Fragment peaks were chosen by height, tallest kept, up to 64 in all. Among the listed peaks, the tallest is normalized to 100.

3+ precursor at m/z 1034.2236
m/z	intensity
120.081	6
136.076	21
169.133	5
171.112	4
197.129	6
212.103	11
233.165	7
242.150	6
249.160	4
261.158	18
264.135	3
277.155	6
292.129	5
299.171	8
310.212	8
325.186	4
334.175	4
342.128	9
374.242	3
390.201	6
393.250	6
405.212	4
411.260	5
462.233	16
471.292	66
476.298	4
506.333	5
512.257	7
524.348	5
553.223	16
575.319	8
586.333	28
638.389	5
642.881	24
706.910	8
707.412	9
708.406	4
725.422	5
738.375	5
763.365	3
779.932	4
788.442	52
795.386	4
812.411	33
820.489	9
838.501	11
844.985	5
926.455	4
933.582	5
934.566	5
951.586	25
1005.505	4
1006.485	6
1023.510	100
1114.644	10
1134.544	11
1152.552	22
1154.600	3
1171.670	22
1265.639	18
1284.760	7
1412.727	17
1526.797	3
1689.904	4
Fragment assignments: 120.081 (F immonium), 136.076 (Y immonium), 169.133 (a2), 171.112 (internal GL), 197.129 (b2), 212.103 (internal PN), 242.150 (internal LQ), 249.160 (internal IY-CO), 261.158 (y2), 264.135 (internal QY-CO), 277.155 (internal IY), 292.129 (internal QY), 299.171 (internal GLQ), 310.212 (b3), 325.186 (internal PLN), 334.175 (internal IYG), 342.128 (internal PED), 374.242 (y3), 390.201 (internal FLE), 393.250 (b4-H2O), 405.212 (internal LQY), 411.260 (b4), 462.233 (internal YGLQ), 471.292 (y4), 506.333 (b5-H2O), 512.257 (y9++), 524.348 (b5), 553.223 (internal PNPED), 638.389 (b6), 707.412 (b7-H2O), 725.422 (b7), 795.386 (y7-NH3), 812.411 (y7), 820.489 (b8-H2O), 838.501 (b8), 926.455 (y8), 933.582 (b9-H2O), 934.566 (b9-NH3), 951.586 (b9), 1005.505 (y9-H2O), 1006.485 (y9-NH3), 1023.510 (y9), 1114.644 (b10), 1134.544 (y10-H2O), 1152.552 (y10), 1171.670 (b11), 1265.639 (y11), 1284.760 (b12)
Hits:
  PVLTINSIIYGLQYLFLEPNPEDPLNK [confident, 99%]
Mods: none | Monoisotopic mass: 3099.6532 Da | Mass error: -1.4 ppm | Bond coverage: 19 of 26

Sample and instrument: Sample origin: Homo sapiens. Protease used: trypsin. MS/MS fragmentation: HCD.